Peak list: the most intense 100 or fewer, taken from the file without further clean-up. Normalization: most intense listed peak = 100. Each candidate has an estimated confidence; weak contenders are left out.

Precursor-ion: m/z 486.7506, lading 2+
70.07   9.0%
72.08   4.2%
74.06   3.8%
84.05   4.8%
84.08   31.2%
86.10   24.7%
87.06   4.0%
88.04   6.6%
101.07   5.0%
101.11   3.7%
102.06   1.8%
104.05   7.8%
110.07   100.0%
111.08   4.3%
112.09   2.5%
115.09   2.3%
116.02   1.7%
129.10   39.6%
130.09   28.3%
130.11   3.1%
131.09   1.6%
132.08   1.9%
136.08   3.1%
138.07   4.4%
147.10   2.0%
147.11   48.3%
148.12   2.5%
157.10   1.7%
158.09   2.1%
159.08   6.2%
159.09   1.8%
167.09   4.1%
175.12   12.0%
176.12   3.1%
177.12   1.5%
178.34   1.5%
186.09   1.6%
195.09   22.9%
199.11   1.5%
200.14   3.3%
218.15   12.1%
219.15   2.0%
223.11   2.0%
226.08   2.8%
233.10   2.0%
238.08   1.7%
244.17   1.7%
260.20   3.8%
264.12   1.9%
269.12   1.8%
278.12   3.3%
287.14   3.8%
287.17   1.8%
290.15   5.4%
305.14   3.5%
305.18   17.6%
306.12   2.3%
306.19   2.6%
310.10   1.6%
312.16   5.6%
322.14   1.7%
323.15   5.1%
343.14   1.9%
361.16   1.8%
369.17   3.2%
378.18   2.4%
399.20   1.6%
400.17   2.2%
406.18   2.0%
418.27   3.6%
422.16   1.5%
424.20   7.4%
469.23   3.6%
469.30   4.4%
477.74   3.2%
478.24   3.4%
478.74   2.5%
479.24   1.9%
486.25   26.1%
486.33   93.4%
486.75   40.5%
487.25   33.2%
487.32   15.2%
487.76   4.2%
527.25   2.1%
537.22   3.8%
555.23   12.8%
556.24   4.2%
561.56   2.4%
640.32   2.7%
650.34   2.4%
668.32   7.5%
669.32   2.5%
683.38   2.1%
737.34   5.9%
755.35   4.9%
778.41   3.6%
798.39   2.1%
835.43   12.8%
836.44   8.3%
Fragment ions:
y1 147.11
y2 218.15
y3 305.18
y4 418.27
y7 778.41
y8 835.43
b2 195.09
b3 323.15
b4 424.20
b5 555.23
b5 2+ 278.12
b6 668.32
b7 755.35
b7 2+ 378.18
y1-H2O 129.10
y1-NH3 130.09
y2-H2O 200.14
y3-H2O 287.17
b3-H2O 305.14
b3-NH3 306.12
b4-H2O 406.18
b5-H2O 537.22
b7-H2O 737.34
b7-H2O 2+ 369.17
a2 167.09
a6 640.32
precursor-H2O 2+ 477.74
precursor-NH3 2+ 478.24
precursor 2+ 486.75
int. GQ-CO 158.09
int. SA 159.08
int. GQ 186.09
int. TM 233.10
int. GQT-H2O 269.12
int. GQT 287.14
int. QTM-H2O 343.14
int. QTM 361.16
T immonium 74.06
Q-NH3 immonium 84.05
K-NH3 immonium 84.08
L/I immonium 86.10
Q immonium 101.07
K immonium 101.11
M immonium 104.05
H immonium 110.07
H immonium 13C 111.08
y1-H2O 13C 130.11
y1-NH3 13C 131.09
y1 13C 148.12
y2 13C 219.15
y3 13C 306.19
precursor-NH3 2+ 13C 478.74
precursor-NH3 2+ 13C2 479.24
precursor 2+ 13C 487.25
precursor 2+ 13C2 487.76
b5 13C 556.24
b6 13C 669.32
y8 13C 836.44
Proposed peptide: HGQTMISAK
Match confidence: near certain, 99%
Mods: none
Formula: C40H69N13O13S
Precursor error: +0.8 ppm
Explained intensity: 70%
Bonds covered: 8 of 8
Precursor neutral mass: 971.487 Da
Residues whose order the peaks leave open: none

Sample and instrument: The enzyme used for digestion was trypsin. Peptide fragmentation: HCD.